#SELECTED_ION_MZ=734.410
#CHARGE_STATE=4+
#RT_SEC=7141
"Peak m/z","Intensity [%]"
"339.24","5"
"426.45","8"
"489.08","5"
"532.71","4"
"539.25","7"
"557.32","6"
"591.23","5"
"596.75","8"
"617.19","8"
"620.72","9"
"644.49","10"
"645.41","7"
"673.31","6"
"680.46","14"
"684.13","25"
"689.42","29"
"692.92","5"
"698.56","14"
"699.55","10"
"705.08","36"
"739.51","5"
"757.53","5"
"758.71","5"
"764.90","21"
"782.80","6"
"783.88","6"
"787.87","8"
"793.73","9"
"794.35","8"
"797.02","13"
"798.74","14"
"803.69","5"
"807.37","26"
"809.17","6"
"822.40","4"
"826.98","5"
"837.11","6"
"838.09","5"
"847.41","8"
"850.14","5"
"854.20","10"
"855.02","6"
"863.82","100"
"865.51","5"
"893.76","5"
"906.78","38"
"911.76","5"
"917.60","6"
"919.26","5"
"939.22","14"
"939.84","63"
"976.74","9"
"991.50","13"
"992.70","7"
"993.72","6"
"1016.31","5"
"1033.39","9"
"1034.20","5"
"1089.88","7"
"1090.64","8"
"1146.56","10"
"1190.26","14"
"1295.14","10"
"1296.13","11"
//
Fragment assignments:
b16 2+ or b24 3+ 863.82
b19 3+ 689.42
b15 2+ 807.37
b26 3+ 939.22
b21 2+ 1146.56
b24 2+ 1295.14
y6 644.49
b22 3+ 793.73
b18 2+ 976.74
b19 2+ 1033.39
y5 557.32
y7 757.53
y7-H2O 739.51
Sequences that fit:
1. DHAVKYGPSENTLSLIPELLLSPIKVT, probability 90%
Modified residues: none | Molecular formula: C134H220N32O41 | Calculated mass: 2933.6114 Da | Backbone bonds with an ion: 8 of 26 | Protein match: Cytoskeletal protein syp1 (syp1, O43059) | Species: Schizosaccharomyces pombe | Observed mass: 2933.611 Da | Stretches of unproven order: D1-L15, I16-E18, P23-I24, K25-V26

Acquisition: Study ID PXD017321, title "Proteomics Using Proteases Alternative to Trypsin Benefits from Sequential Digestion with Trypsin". Species: Schizosaccharomyces pombe OY26. Cells lysed in RIPA with protease inhibitors, short in-gel run on 4-12% Bis-Tris gel, reduction/alkylation, in-gel digestion (AspN or GluC, 16 h), C18 StageTip desalting; nanoLC C18 110 min gradient, Orbitrap Elite, top-20 CID in ion trap. Sample conditions: strain: oy26; material: whole cell lysate; extract: in-gel digest with AspN. Cleaved with Asp-N. These are CID spectra acquired on LTQ Orbitrap Elite. Fragment m/z values are accurate only to about 0.5.